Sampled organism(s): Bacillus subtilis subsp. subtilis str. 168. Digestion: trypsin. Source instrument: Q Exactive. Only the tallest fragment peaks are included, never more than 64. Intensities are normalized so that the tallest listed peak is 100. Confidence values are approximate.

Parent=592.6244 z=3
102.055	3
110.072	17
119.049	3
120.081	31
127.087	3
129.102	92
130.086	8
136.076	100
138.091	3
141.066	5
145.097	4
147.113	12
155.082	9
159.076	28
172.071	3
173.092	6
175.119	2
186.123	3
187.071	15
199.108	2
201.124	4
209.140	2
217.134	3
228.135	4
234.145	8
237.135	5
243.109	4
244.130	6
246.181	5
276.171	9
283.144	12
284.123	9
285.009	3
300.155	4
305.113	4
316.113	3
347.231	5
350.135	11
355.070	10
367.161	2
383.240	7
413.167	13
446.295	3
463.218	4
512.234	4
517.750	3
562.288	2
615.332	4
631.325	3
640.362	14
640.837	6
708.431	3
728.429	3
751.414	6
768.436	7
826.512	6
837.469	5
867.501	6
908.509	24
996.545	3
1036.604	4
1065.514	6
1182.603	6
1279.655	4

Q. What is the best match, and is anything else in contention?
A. DAYFPGEEVQGTVHVK
How sure: 0.99

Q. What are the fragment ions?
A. [(147.113, "y1"), (246.181, "y2"), (383.240, "y3"), (768.436, "y7"), (867.501, "y8"), (996.545, "y9"), (1182.603, "y11"), (1279.655, "y12"), (187.071, "b2"), (350.135, "b3"), (129.102, "y1-H2O"), (130.086, "y1-NH3"), (751.414, "y7-NH3"), (631.325, "y12-H2O²⁺"), (159.076, "a2"), (127.087, "internal PG-CO"), (155.082, "internal PG"), (201.124, "internal TV"), (209.140, "internal VH-CO"), (228.135, "internal VQ"), (237.135, "internal VH"), (284.123, "internal PGE"), (316.113, "internal GEE"), (413.167, "internal PGEE"), (512.234, "internal PGEEV"), (102.055, "imm E"), (110.072, "imm H"), (120.081, "imm F"), (136.076, "imm Y")]

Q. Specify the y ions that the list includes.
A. y1, y2, y3, y7, y8, y9, y11 and y12.